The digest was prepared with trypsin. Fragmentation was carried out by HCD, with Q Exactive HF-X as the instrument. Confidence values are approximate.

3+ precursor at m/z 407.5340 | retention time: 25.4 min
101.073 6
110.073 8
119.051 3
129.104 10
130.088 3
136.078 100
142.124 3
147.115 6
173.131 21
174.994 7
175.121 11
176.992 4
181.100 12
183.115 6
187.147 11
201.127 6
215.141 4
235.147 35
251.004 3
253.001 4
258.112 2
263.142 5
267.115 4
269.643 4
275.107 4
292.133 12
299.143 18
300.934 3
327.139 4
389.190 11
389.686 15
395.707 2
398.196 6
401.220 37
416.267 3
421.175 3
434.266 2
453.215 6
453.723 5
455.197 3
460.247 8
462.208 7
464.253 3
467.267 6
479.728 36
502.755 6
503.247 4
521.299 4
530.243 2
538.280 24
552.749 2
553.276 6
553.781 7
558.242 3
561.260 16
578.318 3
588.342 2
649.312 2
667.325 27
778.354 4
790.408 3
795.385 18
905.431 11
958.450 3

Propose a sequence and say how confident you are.
1. VYYQEHPER (prob. 99%)

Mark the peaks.
101.073: Imm-Q, 110.073: Imm-H, 136.078: Imm-Y, 175.121: y1, 235.147: a2, 258.112: int. QE, 263.142: b2, 267.115: int. EH, 269.643: y4(2+), 292.133: int. YQ, 299.143: int. YY-CO, 327.139: int. YY, 389.190: y6-H2O(2+), 389.686: y6-NH3(2+), 398.196: y6(2+), 401.220: y3, 421.175: int. YQE, 455.197: int. YYQ, 479.728: y7(2+), 538.280: y4, 552.749: y8-NH3(2+), 558.242: int. YQEH, 561.260: y8(2+), 649.312: y5-H2O, 667.325: y5, 778.354: y6-NH3, 795.385: y6, 958.450: y7
Another precursor seems to contribute: ITVDSDKPSEK, charge 3, m/z 406.88; its peaks: 147.115: y1, 215.141: b2, 460.247: y4, 588.342: y5, 790.408: y7, 905.431: y8